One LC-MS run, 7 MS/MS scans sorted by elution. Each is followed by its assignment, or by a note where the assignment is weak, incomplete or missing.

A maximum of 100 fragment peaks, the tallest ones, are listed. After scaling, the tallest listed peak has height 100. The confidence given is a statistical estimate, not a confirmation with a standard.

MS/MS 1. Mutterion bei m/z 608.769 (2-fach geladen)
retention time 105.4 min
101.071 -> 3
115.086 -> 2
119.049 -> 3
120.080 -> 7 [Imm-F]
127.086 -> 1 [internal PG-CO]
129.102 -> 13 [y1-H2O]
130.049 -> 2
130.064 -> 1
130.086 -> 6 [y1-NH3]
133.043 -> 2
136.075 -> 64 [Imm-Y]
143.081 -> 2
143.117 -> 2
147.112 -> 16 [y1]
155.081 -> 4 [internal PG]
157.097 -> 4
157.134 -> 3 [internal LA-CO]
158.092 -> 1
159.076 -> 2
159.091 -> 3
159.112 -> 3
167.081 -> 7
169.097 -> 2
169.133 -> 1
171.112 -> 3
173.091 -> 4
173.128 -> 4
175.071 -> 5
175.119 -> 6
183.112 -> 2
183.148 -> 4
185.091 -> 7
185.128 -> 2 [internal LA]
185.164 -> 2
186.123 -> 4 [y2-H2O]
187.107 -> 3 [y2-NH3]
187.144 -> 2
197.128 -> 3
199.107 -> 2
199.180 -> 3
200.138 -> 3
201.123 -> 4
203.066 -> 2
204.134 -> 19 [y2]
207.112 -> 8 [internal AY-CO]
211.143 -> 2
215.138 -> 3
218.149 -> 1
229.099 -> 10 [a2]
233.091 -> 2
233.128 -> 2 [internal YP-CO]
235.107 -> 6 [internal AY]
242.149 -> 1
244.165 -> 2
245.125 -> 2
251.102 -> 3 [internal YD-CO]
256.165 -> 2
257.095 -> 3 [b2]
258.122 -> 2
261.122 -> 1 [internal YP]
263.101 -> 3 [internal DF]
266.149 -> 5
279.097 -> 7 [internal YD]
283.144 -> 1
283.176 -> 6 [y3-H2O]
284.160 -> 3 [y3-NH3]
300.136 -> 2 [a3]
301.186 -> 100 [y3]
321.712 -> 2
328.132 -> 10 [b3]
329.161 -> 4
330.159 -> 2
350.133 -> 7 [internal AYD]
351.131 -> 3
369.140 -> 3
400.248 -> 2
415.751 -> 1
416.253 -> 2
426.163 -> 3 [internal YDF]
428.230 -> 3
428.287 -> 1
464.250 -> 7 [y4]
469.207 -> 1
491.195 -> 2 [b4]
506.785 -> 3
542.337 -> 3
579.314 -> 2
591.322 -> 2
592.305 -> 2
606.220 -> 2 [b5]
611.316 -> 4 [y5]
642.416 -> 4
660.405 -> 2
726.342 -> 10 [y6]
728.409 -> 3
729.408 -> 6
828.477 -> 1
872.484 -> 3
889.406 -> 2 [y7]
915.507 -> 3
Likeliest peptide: C(pyrocam)LAYDFYPGK
Chance of being right: 75%
Other candidates: something unlisted, probability 25%

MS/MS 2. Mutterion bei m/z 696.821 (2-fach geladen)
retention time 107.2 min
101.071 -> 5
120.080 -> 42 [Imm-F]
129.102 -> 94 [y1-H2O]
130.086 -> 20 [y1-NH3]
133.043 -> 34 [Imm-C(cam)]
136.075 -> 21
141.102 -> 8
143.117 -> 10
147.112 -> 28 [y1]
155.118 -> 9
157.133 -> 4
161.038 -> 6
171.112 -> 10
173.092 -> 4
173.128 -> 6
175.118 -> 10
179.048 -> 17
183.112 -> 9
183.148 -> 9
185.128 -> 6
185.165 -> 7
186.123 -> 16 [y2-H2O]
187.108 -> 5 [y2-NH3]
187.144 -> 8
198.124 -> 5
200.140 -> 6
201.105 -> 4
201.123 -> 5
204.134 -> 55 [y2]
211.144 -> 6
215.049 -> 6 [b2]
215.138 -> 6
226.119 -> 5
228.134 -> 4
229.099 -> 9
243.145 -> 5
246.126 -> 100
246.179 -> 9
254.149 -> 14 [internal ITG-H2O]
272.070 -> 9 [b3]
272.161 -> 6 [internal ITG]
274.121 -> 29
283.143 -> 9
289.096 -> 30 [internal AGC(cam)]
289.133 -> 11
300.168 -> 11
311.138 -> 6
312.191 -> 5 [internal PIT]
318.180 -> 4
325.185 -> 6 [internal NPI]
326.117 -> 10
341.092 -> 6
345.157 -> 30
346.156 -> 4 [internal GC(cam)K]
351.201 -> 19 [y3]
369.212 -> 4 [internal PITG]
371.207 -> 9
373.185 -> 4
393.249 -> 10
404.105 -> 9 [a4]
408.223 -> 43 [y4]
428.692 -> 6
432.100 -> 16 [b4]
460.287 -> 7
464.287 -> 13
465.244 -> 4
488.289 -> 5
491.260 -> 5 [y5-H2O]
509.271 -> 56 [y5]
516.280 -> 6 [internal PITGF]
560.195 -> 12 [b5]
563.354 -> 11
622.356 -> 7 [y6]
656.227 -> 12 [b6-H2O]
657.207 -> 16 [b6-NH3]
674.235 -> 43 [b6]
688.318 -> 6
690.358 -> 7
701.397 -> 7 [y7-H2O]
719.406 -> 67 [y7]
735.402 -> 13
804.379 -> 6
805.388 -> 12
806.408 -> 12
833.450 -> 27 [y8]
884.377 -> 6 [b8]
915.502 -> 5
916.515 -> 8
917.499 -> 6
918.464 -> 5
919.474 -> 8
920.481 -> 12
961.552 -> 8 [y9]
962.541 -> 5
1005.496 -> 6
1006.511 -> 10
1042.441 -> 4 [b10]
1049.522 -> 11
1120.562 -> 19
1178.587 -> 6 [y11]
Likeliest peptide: C(pyrocam)AGC(cam)KNPITGFGK
Chance of being right: 75%
Other candidates: something unlisted, probability 25%

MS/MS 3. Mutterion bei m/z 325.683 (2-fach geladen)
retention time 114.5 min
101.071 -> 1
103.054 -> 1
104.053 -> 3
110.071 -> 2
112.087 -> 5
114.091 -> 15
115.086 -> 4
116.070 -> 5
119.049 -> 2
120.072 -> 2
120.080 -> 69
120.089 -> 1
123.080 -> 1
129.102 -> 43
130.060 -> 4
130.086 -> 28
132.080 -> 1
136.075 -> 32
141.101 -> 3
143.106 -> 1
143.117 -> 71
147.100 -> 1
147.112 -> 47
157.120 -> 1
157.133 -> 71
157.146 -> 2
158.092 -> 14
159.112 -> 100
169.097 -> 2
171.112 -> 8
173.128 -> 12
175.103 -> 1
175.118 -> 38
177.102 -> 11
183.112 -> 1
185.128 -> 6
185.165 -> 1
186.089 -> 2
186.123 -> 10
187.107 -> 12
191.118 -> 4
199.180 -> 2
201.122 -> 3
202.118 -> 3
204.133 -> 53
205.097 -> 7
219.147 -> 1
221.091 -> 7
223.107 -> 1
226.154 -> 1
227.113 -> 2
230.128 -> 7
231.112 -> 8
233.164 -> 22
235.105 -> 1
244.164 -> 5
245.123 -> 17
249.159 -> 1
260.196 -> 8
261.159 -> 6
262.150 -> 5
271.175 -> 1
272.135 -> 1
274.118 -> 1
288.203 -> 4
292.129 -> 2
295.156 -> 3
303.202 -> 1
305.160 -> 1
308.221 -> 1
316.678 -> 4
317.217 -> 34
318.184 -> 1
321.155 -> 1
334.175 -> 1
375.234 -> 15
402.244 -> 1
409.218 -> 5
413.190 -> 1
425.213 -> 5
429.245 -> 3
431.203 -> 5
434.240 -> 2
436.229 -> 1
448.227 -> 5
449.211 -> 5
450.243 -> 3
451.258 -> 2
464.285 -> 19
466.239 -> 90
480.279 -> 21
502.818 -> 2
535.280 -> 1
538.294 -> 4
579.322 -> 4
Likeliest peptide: no confident match

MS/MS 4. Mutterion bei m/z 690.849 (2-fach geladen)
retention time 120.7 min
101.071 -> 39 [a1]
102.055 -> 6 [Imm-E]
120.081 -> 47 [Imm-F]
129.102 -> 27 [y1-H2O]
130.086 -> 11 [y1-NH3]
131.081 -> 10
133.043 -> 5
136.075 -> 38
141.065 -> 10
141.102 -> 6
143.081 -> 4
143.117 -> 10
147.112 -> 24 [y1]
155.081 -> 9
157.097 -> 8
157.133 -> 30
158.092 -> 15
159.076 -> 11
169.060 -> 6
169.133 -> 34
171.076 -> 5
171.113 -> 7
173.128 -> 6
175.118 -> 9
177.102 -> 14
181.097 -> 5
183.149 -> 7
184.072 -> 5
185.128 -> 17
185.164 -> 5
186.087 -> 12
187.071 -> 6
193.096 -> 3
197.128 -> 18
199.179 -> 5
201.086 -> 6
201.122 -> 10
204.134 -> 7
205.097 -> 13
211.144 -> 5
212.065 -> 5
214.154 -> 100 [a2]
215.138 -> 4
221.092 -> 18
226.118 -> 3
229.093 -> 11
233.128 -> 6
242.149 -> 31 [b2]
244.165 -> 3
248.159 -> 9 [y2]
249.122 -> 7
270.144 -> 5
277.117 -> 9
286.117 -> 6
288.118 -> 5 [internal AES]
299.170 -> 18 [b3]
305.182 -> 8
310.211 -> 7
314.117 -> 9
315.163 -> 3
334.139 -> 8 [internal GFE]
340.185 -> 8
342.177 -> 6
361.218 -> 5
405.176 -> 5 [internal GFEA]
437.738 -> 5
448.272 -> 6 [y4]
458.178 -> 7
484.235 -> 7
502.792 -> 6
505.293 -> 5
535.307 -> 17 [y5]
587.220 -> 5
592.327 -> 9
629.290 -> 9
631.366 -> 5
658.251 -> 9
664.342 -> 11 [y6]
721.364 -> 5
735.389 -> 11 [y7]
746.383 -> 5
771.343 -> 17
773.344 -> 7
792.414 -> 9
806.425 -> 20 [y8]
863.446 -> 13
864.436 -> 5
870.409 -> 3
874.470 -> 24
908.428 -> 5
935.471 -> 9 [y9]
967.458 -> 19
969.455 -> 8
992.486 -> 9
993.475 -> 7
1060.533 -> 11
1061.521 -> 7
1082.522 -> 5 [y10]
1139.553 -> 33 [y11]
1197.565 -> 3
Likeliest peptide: (cam)-ALGFEAAESSLTK
Chance of being right: 60%
Other candidates: something unlisted, probability 40%

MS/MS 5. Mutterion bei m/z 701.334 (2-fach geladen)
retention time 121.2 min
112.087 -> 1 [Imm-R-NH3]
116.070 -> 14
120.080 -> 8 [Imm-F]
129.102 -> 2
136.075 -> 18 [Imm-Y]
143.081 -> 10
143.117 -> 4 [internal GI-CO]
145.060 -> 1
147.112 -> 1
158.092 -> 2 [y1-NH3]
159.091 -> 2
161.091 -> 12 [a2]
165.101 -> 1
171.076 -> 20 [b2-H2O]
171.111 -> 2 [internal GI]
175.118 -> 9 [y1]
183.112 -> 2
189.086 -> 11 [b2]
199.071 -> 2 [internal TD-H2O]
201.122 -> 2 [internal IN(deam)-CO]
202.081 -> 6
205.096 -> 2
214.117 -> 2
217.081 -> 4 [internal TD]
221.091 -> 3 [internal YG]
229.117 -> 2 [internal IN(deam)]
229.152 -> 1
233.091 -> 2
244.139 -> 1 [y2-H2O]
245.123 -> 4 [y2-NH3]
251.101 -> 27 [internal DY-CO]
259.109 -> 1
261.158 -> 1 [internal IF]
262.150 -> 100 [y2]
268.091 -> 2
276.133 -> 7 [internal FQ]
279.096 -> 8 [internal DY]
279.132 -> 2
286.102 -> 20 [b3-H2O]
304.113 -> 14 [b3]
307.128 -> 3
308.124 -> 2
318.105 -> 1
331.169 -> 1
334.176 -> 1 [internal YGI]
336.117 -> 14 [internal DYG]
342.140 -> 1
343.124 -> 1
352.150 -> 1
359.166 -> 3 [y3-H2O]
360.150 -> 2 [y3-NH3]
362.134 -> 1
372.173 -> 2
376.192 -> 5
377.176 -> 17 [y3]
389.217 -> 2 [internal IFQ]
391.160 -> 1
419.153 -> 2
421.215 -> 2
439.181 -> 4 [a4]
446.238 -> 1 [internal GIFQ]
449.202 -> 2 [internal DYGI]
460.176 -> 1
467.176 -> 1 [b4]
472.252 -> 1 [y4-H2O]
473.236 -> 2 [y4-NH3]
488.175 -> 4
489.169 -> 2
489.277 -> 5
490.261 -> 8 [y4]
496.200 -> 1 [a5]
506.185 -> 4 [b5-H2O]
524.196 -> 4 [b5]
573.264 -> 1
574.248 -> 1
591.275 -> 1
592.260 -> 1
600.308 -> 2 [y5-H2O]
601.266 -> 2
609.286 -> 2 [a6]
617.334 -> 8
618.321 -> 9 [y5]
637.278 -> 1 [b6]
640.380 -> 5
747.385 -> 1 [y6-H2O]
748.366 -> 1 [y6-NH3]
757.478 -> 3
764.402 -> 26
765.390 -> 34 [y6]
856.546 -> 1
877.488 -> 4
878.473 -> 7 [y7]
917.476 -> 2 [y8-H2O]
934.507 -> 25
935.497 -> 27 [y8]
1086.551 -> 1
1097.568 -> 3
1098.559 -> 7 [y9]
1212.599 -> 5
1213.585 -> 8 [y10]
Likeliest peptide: STDYGIFQIN(deam)SR
Chance of being right: 99%
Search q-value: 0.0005
Protein match: Lysozyme C (LYZ, P61626)
Residues the ladder does not order: S1-T2

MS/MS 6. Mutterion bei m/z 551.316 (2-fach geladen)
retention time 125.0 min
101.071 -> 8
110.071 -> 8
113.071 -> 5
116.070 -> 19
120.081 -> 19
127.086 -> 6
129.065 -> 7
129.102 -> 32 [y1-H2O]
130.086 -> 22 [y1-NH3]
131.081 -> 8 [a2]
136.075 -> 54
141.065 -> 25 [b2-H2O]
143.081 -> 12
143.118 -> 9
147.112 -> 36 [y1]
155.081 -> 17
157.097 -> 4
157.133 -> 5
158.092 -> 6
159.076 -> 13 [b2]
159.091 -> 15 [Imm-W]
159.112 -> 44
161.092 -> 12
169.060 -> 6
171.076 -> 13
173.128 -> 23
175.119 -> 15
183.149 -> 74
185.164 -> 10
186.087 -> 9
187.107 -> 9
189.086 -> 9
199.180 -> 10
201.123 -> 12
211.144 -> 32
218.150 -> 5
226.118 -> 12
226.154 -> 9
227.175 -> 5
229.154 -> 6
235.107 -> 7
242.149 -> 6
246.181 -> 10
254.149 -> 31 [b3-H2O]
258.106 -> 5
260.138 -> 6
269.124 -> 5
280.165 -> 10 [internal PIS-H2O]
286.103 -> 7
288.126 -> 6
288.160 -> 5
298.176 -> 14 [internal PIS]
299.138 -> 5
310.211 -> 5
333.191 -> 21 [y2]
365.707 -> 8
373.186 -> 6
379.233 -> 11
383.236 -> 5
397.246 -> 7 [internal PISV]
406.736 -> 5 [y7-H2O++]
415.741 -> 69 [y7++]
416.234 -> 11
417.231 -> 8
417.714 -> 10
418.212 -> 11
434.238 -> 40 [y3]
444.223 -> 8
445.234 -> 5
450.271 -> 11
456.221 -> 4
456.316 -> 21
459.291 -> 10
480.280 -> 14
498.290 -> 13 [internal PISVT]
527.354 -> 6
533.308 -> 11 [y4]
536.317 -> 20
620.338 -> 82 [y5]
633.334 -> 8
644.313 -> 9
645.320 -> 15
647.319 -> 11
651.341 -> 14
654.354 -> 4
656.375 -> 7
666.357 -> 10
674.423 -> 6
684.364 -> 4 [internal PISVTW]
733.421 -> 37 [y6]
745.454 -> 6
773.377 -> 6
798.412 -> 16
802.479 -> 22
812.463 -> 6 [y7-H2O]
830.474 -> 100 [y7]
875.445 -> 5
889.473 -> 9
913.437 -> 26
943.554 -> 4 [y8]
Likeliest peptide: GTLPISVTWK
Chance of being right: 99%
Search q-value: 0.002
Protein match: Titin (TTN, Q8WZ42)
Residues the ladder does not order: G1-T2

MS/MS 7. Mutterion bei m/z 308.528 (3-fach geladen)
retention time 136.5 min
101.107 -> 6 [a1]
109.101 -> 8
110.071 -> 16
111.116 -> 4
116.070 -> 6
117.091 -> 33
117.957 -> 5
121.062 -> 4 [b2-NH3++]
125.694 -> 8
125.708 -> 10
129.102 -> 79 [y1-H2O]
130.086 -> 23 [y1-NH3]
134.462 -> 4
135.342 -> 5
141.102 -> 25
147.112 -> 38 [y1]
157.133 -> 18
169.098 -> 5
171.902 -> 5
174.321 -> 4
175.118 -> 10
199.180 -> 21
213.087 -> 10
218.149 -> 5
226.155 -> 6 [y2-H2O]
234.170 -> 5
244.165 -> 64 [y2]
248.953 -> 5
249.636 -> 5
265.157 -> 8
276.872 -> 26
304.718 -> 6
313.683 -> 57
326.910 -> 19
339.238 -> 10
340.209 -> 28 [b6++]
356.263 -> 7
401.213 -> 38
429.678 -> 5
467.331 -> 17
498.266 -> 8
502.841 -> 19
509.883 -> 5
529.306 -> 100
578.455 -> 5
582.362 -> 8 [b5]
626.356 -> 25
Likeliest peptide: KEKVPPPK at M+1
Chance of being right: 35%
Other candidates: something unlisted, probability 65%

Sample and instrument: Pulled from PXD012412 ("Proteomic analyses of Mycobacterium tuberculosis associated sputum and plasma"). The study's record names Mycobacterium tuberculosis and Homo sapiens. Conditions of this sample: extract: FASP tryptic digest. Enzyme: trypsin. Precursors were fragmented using HCD; instrument: Q Exactive.